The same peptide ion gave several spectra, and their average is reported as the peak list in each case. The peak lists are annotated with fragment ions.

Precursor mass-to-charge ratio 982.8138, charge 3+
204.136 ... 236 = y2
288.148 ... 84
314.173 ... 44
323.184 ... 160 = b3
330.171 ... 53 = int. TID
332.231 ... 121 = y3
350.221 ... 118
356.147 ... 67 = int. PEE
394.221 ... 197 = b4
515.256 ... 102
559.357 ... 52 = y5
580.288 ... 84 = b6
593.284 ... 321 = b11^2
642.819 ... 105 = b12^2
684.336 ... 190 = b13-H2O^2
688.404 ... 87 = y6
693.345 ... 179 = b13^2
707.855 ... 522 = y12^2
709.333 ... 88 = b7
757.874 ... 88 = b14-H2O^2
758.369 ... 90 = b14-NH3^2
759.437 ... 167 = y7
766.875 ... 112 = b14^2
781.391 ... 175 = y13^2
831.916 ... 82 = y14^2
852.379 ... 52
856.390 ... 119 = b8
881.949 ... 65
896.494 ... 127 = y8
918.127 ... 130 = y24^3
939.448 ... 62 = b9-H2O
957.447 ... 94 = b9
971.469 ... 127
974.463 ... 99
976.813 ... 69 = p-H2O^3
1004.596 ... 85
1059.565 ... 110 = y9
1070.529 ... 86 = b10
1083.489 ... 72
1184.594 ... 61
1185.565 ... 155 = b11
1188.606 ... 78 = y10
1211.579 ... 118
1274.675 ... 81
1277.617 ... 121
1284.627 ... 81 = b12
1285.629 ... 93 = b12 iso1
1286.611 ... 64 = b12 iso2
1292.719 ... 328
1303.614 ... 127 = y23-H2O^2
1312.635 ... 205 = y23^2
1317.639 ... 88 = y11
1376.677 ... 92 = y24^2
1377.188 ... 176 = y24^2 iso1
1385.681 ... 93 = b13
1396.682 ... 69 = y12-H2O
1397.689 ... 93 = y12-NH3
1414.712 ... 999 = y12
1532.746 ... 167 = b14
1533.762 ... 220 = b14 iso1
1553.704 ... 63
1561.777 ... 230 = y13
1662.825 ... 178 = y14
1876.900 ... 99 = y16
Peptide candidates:
1. GHKAGEEFTIDVTFPEEYHAENLKGK [very strong]
Modified residues: none
Formula: C132H196N34O43
Calculated monoisotopic mass: 2945.4196 Da
Explained intensity: 82%
Cleavages seen: 21 of 25
Source protein: Trigger factor (tig, P0A850)
Location: 204-229
Protein's organism: Escherichia coli
Residues whose order the peaks leave open: G1-H2, G5-E6, N22-L23, G25-K26

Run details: Sample source (organism): Escherichia coli. MS2 fragmentation method: HCD.